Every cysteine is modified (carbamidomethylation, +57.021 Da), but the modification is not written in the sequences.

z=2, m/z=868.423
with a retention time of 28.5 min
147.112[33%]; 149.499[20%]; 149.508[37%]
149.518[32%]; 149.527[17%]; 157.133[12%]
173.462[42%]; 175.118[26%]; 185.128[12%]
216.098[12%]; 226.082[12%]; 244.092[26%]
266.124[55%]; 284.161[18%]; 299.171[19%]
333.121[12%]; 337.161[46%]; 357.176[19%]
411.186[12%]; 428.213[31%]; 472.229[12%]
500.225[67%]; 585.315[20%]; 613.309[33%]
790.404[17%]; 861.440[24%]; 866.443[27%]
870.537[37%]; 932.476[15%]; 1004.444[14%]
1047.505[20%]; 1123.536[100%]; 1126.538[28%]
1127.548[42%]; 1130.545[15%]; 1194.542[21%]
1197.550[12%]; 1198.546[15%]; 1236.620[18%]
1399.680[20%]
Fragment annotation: [(175.118, "y1"), (266.124, "b3"), (337.161, "b4"), (472.229, "a5"), (500.225, "b5"), (585.315, "a6"), (613.309, "b6"), (1123.536, "y10"), (1236.620, "y11"), (1399.680, "y12")]
Call: AGHAYIPIASYSNSER
Assignment confidence: strong
Modified residues: none; Elemental formula: C76H114N22O25; Intensity explained: 38%; Neutral mass: 1734.831 Da; Order taken from the database: A1-H3, P7-E15

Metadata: Cleavage enzyme: trypsin. Fragmentation by HCD; spectra measured on Orbitrap Fusion.